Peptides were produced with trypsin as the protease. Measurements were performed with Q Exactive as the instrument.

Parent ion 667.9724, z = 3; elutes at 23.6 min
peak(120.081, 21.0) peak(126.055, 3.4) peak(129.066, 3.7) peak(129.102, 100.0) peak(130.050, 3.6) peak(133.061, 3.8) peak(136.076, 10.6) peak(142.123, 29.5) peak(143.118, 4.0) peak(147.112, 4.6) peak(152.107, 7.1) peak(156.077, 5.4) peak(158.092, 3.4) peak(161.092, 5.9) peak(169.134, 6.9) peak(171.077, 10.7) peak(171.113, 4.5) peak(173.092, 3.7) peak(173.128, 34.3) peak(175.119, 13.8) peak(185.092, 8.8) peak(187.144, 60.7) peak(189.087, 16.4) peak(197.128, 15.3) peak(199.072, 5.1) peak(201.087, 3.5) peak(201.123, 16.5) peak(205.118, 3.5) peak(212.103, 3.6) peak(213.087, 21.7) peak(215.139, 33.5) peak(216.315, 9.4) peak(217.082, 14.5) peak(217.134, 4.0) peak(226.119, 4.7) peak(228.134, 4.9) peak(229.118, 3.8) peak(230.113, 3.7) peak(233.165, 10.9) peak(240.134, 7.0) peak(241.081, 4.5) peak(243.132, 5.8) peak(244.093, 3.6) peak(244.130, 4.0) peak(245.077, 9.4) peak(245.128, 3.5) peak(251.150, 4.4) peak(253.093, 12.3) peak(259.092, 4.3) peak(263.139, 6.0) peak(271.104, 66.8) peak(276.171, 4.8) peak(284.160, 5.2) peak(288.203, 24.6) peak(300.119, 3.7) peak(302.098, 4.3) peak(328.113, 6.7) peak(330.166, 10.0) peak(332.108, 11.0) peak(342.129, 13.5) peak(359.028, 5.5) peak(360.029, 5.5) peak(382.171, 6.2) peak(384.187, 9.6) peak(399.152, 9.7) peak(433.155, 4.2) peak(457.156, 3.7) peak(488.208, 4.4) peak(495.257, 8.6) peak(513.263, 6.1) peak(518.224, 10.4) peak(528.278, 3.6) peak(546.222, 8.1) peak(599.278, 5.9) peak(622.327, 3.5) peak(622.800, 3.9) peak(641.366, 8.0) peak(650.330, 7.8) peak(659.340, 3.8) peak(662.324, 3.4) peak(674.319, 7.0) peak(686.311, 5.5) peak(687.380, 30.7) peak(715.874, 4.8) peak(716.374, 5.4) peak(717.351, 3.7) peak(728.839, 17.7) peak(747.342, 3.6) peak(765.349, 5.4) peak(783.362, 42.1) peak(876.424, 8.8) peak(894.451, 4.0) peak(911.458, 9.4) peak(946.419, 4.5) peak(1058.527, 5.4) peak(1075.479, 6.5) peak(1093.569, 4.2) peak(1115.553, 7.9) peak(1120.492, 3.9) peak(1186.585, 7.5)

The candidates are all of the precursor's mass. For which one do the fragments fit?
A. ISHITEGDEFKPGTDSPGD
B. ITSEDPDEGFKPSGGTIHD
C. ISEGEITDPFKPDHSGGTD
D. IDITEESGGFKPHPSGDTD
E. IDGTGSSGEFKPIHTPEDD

Option: B; peptide: ITSEDPDEGFKPSGGTIHD. In terms of matched b and y ions, the counts are 1 for A, 11 for B, 2 for C, 1 for D and 1 for E.

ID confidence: high
Peak identities:
120.081: F immonium
187.144: a2
197.128: b2-H2O
215.139: b2
253.093: y2-H2O
271.104: y2
284.160: b3-H2O
302.098: int DEG
328.113: int DPD
332.108: int SED
342.129: int EDP
384.187: y3
399.152: int PDEG
433.155: int TSED
457.156: int EDPD
513.263: int PSGGTI
546.222: int PDEGF
599.278: y6
622.800: y12 2+
674.319: int PDEGFK
686.311: y7
728.839: y14 2+
765.349: y8-H2O
783.362: y8
911.458: y9
1058.527: y10
1115.553: y11